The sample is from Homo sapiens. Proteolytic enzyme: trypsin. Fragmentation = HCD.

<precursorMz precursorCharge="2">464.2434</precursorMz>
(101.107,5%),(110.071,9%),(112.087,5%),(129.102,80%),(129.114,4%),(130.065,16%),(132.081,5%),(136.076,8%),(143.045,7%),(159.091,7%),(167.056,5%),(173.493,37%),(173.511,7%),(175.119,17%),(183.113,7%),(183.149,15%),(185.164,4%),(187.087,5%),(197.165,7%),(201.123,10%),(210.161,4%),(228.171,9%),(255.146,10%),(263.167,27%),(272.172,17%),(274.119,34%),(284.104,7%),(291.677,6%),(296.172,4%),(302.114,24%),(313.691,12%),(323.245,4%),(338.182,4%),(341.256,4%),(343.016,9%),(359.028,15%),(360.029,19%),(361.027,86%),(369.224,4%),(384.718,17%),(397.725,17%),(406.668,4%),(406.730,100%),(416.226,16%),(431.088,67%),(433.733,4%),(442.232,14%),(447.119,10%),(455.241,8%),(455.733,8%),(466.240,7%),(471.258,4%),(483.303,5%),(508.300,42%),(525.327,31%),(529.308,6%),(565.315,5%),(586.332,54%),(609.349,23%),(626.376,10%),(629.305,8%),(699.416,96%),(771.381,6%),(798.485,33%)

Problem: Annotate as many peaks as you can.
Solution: y6++ 406.73 | y4-NH3 508.30 | a2 274.12 | y4 525.33 | y4++ 263.17 | b2 302.11 | y5-NH3 609.35 | y6-H2O++ 397.73 | y1 175.12 | y2 272.17 | y5++ 313.69 | y2-NH3 255.15 | y5 626.38 | p-NH3++ 455.73 | p-H2O++ 455.24 | W immonium 159.09 | b2-H2O 284.10 | R-NH3 immonium 112.09 | R immonium 129.11

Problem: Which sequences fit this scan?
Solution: DWTPRPR
Assignment confidence: high, 98%

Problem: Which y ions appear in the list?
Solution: y1, y2, y4, y5 and y6.

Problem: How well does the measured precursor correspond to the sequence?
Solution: Error 0.0 ppm vs. calculated m/z 464.2434.

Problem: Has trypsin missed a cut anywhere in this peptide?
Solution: None were missed.

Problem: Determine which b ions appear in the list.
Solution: b2.